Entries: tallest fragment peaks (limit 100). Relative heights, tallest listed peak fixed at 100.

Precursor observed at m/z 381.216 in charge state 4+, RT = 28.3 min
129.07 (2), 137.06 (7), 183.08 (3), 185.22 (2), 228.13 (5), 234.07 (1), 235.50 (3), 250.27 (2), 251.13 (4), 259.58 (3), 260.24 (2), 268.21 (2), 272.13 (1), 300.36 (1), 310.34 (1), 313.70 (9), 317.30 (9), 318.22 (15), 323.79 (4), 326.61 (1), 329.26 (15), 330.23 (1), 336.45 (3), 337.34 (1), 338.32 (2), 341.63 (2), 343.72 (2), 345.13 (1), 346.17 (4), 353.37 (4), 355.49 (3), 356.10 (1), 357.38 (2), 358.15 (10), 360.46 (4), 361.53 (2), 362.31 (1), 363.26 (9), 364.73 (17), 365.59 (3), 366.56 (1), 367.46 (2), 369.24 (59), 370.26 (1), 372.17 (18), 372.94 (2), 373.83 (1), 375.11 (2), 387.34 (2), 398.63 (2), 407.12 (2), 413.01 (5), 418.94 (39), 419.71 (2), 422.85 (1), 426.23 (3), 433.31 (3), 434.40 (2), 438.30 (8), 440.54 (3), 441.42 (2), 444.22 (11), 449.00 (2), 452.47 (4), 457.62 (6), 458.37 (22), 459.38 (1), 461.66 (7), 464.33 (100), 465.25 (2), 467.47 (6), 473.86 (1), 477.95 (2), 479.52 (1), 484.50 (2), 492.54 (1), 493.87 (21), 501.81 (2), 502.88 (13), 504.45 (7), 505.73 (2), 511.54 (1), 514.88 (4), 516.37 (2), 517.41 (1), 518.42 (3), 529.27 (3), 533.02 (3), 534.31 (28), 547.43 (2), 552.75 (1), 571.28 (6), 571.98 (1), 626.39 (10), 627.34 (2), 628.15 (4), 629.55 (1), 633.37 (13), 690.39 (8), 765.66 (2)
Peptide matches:
- MK[Label:13C(6)15N(2)]LHELK[Label:13C(6)15N(2)]PAEGSR[Label:13C(6)15N(4)] (very strong)
Modified residues: a heavy SILAC label on K2, a heavy SILAC label on K7 and a heavy SILAC label on R13; Chemical formula: C46[13C]18H110N12[15N]8O19S; Matched intensity: 41%; Backbone bonds with an ion: 8 of 12; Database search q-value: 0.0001; Source protein: Large ribosomal subunit protein uL15 (rplO, A6QJ73); Location: 1-13; Observed mass: 1520.835 Da; Order not fixed by the main ion series: L3-H4, L6-K7, G11-R13
Annotated peaks: 268.21 = b2, 313.70 = y6++, 329.26 = y3, 353.37 = a3, 363.26 = b3-H2O, 418.94 = y11+++, 438.30 = y8++, 458.37 = y4, 459.38 = y4 isotope, 464.33 = y12+++, 493.87 = y9-H2O++, 502.88 = y9++, 518.42 = b4, 529.27 = y5, 626.39 = y6, 627.34 = y6 isotope

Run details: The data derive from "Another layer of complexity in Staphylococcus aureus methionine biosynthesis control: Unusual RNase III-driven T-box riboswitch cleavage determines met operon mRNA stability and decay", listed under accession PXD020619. Derived from Staphylococcus aureus subsp. aureus str. Newman. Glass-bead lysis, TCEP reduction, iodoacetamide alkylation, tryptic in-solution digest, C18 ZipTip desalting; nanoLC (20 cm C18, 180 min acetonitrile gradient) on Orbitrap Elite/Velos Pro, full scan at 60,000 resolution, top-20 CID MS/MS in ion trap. Protease: trypsin. Fragmentation was carried out by CID. Fragment tolerance: 0.5 m/z.